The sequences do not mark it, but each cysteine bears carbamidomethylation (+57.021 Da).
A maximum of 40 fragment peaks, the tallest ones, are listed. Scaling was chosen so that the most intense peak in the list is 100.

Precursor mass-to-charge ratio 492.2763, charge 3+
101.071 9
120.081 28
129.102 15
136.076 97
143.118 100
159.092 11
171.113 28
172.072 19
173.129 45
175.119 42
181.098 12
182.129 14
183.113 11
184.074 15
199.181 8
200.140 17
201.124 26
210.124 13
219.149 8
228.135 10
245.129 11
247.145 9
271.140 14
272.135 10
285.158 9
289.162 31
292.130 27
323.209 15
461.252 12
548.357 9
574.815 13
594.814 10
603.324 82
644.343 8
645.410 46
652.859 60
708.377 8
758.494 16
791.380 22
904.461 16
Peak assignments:
175.119  y(1)
289.162  y(2)
461.252  y(7)^2
574.815  y(9)^2
603.324  y(10)^2
652.859  y(11)^2
171.113  b(2)
272.135  y(2)-17
791.380  y(6)-17
904.461  y(7)-17
594.814  y(10)-17^2
644.343  y(11)-17^2
143.118  a(2)
172.072  int GN
173.129  int IS-28
183.113  int IS-18
200.140  int NI-28
201.124  int IS
228.135  int NI
271.140  int VGN
285.158  int GNI
120.081  imm(F)
Best hit: GLVGNIISRFENR
Confidence: 0.99
Next best: none
Formula: C64H107N21O19
Intensity explained: 64%
Protein match: Nucleoside diphosphate kinase (ndk-1, Q9UUY8)
Neutral mass: 1473.807 Da
Residues whose order the peaks leave open: G1-L2, N5-I6, I7-E11

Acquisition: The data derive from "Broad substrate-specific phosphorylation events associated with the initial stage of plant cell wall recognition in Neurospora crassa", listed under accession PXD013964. The sample was taken from Neurospora crassa. Recorded for this sample: strain: FGSC 2489; genotype: wild type; medium: Vogel's salts, pre-grown on 2% sucrose; treatment: D-xylose; dose: 2 mM; time: 2 minute. The proteins were cleaved with trypsin. Data acquired on Q Exactive.